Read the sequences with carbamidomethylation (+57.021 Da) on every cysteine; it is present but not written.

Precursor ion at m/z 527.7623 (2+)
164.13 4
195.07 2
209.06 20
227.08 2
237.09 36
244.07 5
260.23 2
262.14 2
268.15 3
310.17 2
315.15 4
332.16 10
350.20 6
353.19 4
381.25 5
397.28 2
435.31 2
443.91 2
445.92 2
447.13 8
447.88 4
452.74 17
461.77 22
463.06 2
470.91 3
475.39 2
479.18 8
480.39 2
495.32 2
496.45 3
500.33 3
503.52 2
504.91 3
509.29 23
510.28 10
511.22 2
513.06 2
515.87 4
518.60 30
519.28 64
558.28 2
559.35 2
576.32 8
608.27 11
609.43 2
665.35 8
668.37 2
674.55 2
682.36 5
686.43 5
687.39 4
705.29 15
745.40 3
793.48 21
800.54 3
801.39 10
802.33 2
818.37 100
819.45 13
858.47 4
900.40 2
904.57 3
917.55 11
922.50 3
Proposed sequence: HVLEEGKEN
Reliability: 99%
Modified residues: none
Molecular formula: C44H71N13O17
Calculated monoisotopic mass: 1053.5091 Da
Mass error: +0.9 ppm
Matched intensity: 62%
Bond coverage: 8 of 8
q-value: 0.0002
Protein's organism: Bacillus subtilis
Measured neutral mass: 1053.510 Da
Residues the ladder does not order: none
Peak identities:
y2 262.14
y4 447.13
y5 576.32
y6 705.29
y7 818.37
y8 917.55
b2 237.09
b3 350.20
b4 479.18
b5 608.27
b6 665.35
b7 793.48
b8 922.50
b8++ 461.77
y2-H2O 244.07
y5-H2O 558.28
y7-NH3 801.39
y8-NH3 900.40
b3-H2O 332.16
a2 209.06
prec-H2O++ 518.60
b5 M+1 609.43
y7-NH3 M+1 802.33
y7 M+1 819.45

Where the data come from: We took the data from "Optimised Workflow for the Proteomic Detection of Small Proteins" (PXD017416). The biological source of the sample is Bacillus subtilis subsp. subtilis str. 168. It compares small protein enrichment on small-pore solid phase material, alternative proteases to trypsin (Lys-C, Arg-C, chymotrypsin) and a proteogenomic search database, and applies the protocol to cells grown under 14 conditions. Sample details: strain: 168 trp+; material: cells; extract: trypsin digest; method: LTQ Orbitrap Elite, CID. Proteolytic enzyme: trypsin. The fragmentation method was CID. Fragment m/z values are accurate only to about 0.5.